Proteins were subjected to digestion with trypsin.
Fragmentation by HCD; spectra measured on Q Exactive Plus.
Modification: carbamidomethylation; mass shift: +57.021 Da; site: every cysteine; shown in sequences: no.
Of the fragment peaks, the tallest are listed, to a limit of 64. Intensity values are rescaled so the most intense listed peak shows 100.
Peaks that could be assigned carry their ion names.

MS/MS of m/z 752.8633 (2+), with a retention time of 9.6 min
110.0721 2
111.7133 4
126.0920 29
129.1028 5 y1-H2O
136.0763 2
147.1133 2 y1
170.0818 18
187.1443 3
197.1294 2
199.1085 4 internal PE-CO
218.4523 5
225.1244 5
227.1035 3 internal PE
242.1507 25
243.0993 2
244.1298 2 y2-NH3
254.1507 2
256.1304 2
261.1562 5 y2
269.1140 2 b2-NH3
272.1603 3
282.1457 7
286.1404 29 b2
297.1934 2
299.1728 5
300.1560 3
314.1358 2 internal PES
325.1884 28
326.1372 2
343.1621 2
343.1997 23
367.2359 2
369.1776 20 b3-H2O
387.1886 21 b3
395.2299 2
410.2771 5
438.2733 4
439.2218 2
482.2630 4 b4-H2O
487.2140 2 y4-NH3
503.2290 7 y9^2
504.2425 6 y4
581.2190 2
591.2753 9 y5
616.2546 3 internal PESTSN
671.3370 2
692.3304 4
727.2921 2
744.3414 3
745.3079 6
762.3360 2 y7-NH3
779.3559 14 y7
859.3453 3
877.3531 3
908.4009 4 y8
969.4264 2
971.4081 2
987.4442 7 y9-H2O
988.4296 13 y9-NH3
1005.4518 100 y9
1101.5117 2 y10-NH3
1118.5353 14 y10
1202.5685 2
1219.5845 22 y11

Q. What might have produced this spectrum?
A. AK[+86.0004]TLPESTSNENK, 99%

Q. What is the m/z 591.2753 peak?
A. The signal at m/z 591.2753 corresponds to y5, namely the last 5 residues (SNENK), charge 1+.

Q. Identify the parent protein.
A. Acyl-CoA-binding protein1 (ZEAMMB73_Zm00001d024518, A0A1D6IZQ8), residues 14 to 26; the same sequence is also encoded elsewhere (other genes: 2).

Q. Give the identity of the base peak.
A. The peak at m/z 1005.4518 is y9: the last 9 residues (PESTSNENK), charge 1+.

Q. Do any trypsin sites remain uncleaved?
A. No site was missed.